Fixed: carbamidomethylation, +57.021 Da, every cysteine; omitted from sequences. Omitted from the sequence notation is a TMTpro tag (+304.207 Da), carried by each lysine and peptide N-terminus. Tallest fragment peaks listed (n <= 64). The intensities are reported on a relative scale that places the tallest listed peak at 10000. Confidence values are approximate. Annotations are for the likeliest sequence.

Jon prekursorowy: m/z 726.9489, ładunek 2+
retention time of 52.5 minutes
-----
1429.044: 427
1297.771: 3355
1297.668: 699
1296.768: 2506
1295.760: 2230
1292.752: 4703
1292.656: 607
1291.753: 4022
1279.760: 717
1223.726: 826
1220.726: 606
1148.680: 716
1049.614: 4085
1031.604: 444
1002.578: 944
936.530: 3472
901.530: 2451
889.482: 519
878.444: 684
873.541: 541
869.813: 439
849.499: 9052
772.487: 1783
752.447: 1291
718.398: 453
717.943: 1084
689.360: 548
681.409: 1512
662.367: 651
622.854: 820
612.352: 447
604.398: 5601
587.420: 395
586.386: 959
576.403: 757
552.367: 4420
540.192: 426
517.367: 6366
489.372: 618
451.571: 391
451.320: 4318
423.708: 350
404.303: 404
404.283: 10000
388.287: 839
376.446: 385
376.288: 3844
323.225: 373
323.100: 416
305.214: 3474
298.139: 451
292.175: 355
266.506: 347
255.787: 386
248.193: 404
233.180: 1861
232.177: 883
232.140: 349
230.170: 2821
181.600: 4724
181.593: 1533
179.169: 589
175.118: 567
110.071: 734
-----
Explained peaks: y1 (451.320), y2 (552.367), y3 (681.409), y4 (752.447), y5 (849.499), y6 (936.530), y7 (1049.614), b1 (404.283), b2 (517.367), b3 (604.398), b5 (772.487), b6 (901.530), b7 (1002.578), y7-H2O (1031.604), b3-H2O (586.386), a1 (376.288), a2 (489.372), a3 (576.403), a6 (873.541), parent-H2O^2 (717.943), int PAE (298.139), cleaved tag (305.214)
Sequence: VLSPAETK
Probability: 99%
Formula: C53[13C]14H115N11[15N]4O19
Mass error: -0.8 ppm
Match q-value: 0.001
Species: Mus musculus
Precursor neutral mass: 1451.883 Da
Peptide ends: one end was not made by the enzyme
Residues the ladder does not order: none

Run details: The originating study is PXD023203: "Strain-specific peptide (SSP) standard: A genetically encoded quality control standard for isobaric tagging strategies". The specimen is from Mus musculus. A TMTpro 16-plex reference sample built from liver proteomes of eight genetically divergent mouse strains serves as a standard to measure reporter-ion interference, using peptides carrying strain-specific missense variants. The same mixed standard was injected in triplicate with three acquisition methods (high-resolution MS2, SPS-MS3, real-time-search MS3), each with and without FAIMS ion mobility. Sample details: material: liver; mixed channels: liver from 8 mouse strains (129S1/SvImJ, A/J, C57BL/6J, CAST/EiJ, NOD/ShiLtJ, NZO/HlLtJ, PWK/PhJ, WSB/EiJ). The sample was digested using trypsin. MS2 spectra: HCD, acquired on Orbitrap Eclipse.